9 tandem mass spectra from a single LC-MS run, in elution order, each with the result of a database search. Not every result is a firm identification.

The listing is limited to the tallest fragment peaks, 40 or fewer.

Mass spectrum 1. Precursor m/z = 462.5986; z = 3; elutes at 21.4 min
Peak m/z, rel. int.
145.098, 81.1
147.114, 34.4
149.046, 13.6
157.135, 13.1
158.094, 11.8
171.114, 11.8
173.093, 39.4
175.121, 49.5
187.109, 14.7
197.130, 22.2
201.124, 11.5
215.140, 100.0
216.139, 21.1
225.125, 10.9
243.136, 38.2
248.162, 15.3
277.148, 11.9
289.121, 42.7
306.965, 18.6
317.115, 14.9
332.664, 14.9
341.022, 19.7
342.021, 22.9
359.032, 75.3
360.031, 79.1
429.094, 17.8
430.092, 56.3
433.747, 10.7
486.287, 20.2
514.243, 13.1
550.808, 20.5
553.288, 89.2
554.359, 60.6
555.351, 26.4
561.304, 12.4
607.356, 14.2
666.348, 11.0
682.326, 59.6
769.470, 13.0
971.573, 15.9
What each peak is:
175.121 y1
769.470 y6
971.573 y8
486.287 y8²⁺
550.808 y9²⁺
607.356 y10²⁺
173.093 b2
158.094 y1-NH3
145.098 a2
Putative peptide: TAIETTSK(cam)PKPR (outside chance, 20%); TAIETTSKPK(cam)PR (outside chance, 20%); other (uncertain, 60%)
Observed mass: 1384.774 Da

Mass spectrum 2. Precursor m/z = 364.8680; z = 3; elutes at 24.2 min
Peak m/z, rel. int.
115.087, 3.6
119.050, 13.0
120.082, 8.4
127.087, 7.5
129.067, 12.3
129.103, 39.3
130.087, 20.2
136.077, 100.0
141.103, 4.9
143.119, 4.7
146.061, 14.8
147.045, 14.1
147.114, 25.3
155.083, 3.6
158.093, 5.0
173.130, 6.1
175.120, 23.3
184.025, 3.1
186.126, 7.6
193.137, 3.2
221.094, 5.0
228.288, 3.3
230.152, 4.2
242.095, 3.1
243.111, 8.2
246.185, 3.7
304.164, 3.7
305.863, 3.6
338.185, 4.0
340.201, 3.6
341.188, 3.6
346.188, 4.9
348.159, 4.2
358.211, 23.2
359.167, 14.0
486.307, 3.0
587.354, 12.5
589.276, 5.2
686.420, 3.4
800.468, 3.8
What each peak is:
147.114 y1
358.211 y3
486.307 y4
587.354 y5
686.420 y6
800.468 y7
221.094 b2
129.103 y1-H2O
130.087 y1-NH3
340.201 y3-H2O
341.188 y3-NH3
129.067 int GA
230.152 int TK
243.111 int GAN
136.077 imm Y
Putative peptide: YGANVTKPNK picked at isotope +1 (secure, 99%)
Monoisotopic mass: 1090.5771 Da; Explained intensity: 61%; Bonds covered: 7 of 9; Observed mass: 1091.582 Da (M+1 peak)

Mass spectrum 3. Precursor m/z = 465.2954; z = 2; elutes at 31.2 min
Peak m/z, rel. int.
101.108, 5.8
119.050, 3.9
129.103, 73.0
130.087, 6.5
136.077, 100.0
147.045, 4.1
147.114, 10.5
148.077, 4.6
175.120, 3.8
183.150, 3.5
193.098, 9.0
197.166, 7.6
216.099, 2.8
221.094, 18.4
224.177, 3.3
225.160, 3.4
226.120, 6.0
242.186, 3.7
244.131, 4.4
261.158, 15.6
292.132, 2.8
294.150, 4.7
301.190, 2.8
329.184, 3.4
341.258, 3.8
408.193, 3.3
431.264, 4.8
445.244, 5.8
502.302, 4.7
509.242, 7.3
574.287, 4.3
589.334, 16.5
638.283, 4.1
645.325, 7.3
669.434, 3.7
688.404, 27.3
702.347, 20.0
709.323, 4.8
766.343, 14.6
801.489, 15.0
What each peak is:
147.114 y1
261.158 y2
431.264 y4
502.302 y5
589.334 y6
688.404 y7
801.489 y8
242.186 b2
341.258 b3
669.434 b7
129.103 y1-H2O
130.087 y1-NH3
244.131 y2-NH3
224.177 b2-H2O
225.160 b2-NH3
101.108 a1
216.099 int SAG
329.184 int SAGI
Putative peptide: KLVSAGINK (secure, 99%)
Monoisotopic mass: 928.5706 Da; Explained intensity: 46%; Bonds covered: 7 of 8; Observed mass: 928.576 Da

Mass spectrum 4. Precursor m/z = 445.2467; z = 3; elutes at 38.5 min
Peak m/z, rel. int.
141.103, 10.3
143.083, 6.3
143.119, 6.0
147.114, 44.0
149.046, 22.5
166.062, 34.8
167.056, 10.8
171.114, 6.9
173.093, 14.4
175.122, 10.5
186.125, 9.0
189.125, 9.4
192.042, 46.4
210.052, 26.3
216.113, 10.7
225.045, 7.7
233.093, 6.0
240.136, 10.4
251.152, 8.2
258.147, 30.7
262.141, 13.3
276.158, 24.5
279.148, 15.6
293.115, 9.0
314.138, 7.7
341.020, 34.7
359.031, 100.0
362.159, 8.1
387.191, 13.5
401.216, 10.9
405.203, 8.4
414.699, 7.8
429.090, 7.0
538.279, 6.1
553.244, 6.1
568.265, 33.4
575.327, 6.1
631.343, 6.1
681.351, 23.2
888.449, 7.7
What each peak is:
147.114 y1
262.141 y2
631.343 y6
171.114 b1
575.327 b4
279.148 y5-NH3²⁺
143.119 a1
Putative peptide: (cam)-IFKEQGQALDK (outside chance, 20%); IFK(cam)EQGQALDK (outside chance, 15%); other (favoured, 65%)
Observed mass: 1332.718 Da

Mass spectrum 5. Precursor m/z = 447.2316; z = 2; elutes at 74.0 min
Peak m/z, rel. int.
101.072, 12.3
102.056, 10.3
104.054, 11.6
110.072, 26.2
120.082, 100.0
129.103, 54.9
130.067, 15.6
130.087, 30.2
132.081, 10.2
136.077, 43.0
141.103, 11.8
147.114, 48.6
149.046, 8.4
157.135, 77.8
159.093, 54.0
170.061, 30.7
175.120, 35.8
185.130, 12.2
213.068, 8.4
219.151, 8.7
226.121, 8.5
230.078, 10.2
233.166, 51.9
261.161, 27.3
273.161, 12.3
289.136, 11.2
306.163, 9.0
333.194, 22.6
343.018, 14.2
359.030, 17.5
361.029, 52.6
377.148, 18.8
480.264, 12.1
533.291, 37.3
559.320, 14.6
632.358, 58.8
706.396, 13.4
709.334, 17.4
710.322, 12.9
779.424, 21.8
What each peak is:
147.114 y1
333.194 y2
480.264 y3
709.334 y5
185.130 b2
129.103 y1-H2O
130.087 y1-NH3
157.135 a2
377.148 int NDF
120.082 imm F
159.093 imm W
Putative peptide: ALNDFWK (probable, 95%)
Monoisotopic mass: 892.4443 Da; Explained intensity: 43%; Bonds covered: 4 of 6; Observed mass: 892.449 Da

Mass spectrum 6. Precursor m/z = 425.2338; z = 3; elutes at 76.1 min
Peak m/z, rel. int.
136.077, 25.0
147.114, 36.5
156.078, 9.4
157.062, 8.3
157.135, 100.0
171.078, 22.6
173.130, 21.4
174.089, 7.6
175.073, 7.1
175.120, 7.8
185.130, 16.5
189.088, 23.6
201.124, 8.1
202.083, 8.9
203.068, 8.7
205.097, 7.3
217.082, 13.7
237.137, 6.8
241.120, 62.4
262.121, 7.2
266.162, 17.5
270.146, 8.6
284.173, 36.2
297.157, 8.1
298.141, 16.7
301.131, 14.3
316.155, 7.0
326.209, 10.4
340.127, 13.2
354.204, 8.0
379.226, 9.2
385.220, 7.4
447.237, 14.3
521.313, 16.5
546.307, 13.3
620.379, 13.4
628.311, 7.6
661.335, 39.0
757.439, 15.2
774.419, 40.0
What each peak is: -
Putative peptide: no confident match
Observed mass: 1272.680 Da

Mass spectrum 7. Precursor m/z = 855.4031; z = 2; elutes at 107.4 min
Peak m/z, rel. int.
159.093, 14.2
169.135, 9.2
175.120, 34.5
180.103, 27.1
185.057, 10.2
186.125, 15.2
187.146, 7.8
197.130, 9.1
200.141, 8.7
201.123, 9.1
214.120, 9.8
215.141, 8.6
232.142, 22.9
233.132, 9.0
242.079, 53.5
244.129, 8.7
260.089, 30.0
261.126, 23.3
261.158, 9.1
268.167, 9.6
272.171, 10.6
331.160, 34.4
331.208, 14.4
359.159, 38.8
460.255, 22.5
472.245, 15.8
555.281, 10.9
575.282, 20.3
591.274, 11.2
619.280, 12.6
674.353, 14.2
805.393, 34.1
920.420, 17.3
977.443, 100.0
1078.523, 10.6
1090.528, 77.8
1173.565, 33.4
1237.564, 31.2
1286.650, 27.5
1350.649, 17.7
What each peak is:
175.120 y1
232.142 y2
331.208 y3
460.255 y4
575.282 y5
674.353 y6
805.393 y7
920.420 y8
977.443 y9
1090.528 y10
1237.564 y11
1350.649 y12
260.089 b3
359.159 b4
472.245 b5
619.280 b6
1173.565 y11-CH4SO
1286.650 y12-CH4SO
185.057 b2-H2O
242.079 b3-H2O
555.281 b6-CH4SO
244.129 int SGV
Putative peptide: DSGVLM(ox)LGDMVDEVGR picked at isotope +1 (secure, 99%)
Monoisotopic mass: 1707.7808 Da; Explained intensity: 73%; Bonds covered: 13 of 15; Observed mass: 1708.792 Da (M+1 peak)

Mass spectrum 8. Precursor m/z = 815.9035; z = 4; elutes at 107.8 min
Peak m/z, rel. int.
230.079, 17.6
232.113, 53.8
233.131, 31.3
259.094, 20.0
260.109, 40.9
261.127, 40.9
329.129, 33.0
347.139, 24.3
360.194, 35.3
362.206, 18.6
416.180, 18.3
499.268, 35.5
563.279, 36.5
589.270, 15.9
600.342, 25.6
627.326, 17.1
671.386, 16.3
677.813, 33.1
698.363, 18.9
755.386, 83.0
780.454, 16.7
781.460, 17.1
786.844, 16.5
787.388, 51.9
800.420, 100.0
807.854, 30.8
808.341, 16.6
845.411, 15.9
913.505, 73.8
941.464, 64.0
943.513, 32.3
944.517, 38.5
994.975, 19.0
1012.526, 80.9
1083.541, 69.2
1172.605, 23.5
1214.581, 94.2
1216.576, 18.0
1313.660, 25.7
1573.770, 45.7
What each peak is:
362.206 y3
499.268 y4
627.326 y5
698.363 y6
755.386 y7
941.464 y8
1083.541 y10
1214.581 y11
1313.660 y12
1573.770 y14
787.388 y14²⁺
994.975 y18²⁺
600.342 b6
800.420 b8
913.505 b9
1172.605 b11
230.079 int ND
232.113 int VC(cam)-CO
233.131 int PY-CO
260.109 int VC(cam)
261.127 int PY
329.129 int C(cam)VS-H2O
347.139 int C(cam)VS
360.194 int PYV
416.180 int SVND
Putative peptide: LKSDGVAEIVC(cam)VSVNDPYVMAAWGAQHNTK picked at isotope +1 (favoured, 75%); LKSDGVAEIVC(cam)VSVN(deam)DPYVMAAWGAQHNTK (outside chance, 20%)
Observed mass: 3259.585 Da (M+1 peak)

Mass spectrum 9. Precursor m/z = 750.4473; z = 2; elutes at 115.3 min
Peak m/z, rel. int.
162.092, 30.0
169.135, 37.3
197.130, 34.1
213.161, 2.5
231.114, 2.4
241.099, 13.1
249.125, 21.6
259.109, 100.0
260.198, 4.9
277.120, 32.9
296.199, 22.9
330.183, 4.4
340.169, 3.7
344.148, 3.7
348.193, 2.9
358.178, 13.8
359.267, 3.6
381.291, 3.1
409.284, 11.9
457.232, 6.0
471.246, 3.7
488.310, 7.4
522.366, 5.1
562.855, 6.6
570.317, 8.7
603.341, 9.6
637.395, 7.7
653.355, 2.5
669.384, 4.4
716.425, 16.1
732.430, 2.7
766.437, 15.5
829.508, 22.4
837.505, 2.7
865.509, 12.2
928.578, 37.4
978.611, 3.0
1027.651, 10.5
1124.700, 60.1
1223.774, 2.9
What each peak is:
260.198 y2
359.267 y3
488.310 y4
603.341 y5
716.425 y6
829.508 y7
928.578 y8
1027.651 y9
1124.700 y10
562.855 y10²⁺
1223.774 y11
277.120 b2
259.109 b2-H2O
358.178 b3-H2O
162.092 a1
249.125 a2
348.193 a3
169.135 int VP-CO
197.130 int VP
213.161 int VL
296.199 int VPV
344.148 int DEV
409.284 int PVVL
457.232 int LDEV
471.246 int LLDE
522.366 int PVVLL
637.395 int PVVLLD
Putative peptide: (ac)-FSVPVVLLDEVLK (favoured, 80%); other (outside chance, 20%)
Observed mass: 1498.880 Da

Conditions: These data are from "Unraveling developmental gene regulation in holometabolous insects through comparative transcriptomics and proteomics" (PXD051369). Sample origin: Bombyx mori. Proteolysis was carried out with trypsin. The fragmentation method was HCD, and the measurements were made on Orbitrap Exploris 480.